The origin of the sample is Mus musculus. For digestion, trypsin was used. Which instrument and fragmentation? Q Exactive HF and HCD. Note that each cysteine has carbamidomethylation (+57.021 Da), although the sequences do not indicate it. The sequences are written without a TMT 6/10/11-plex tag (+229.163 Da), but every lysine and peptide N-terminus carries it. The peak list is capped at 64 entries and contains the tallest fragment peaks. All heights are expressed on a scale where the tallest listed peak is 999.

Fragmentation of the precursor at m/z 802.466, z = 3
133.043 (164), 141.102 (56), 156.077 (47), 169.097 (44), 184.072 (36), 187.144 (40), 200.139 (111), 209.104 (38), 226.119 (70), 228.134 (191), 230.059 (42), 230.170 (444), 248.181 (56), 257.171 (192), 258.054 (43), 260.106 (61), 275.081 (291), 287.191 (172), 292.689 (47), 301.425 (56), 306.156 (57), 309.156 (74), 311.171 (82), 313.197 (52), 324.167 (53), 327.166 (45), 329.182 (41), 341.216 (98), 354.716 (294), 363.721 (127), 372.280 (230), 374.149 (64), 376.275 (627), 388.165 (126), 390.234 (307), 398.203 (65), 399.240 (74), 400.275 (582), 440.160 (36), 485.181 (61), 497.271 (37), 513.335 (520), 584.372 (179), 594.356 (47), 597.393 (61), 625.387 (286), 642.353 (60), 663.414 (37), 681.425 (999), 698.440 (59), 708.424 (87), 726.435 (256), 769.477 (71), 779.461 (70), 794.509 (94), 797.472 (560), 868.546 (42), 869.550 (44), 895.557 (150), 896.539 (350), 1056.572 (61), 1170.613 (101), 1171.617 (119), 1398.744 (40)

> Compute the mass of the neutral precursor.
Taking the proton mass 1.00728 off the m/z and then multiplying by 3 gives 2404.376 Da.

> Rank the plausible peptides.
GLPQTAVCNLNITLPAHK
Estimated probability: 99%

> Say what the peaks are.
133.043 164 immonium C(cam)
141.102 56 int(PA-28)
156.077 47 ?
169.097 44 int(PA)
184.072 36 ?
187.144 40 ?
200.139 111 int(NL-28)
209.104 38 int(AH)
226.119 70 int(PQ)
228.134 191 int(NL)
230.059 42 ?
230.170 444 intact tag
248.181 56 ?
257.171 192 y2^2
258.054 43 ?
260.106 61 int(VC)
275.081 291 int(CN)
287.191 172 b1
292.689 47 y3^2
301.425 56 ?
306.156 57 int(PAH)
309.156 74 int(PQT-18)
311.171 82 int(NIT-18)
313.197 52 ?
324.167 53 ?
327.166 45 int(PQT)
329.182 41 int(NIT)
341.216 98 y4^2
354.716 294 ?
363.721 127 ?
372.280 230 a2
374.149 64 int(VCN)
376.275 627 y1
388.165 126 int(CNL)
390.234 307 ?
398.203 65 int(PQTA)
399.240 74 ?
400.275 582 b2
440.160 36 ?
485.181 61 ?
497.271 37 int(PQTAV)
513.335 520 y2
584.372 179 y3
594.356 47 ?
597.393 61 a4
625.387 286 b4
642.353 60 ?
663.414 37 y4-18
681.425 999 y4
698.440 59 a5
708.424 87 b5-18
726.435 256 b5
769.477 71 a6
779.461 70 b6-18
794.509 94 y5
797.472 560 b6
868.546 42 a7
869.550 44 a7 13C
895.557 150 y6
896.539 350 b7
1056.572 61 b8
1170.613 101 b9
1171.617 119 b9 13C
1398.744 40 ?

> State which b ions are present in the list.
b1, b2, b4, b5, b6, b7, b8 and b9.

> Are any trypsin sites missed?
No missed cleavages.

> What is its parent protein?
Ankyrin-3 (Ank3, G5E8K5), residues 1424 to 1441.

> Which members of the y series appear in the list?
y1, y2, y3, y4, y5 and y6.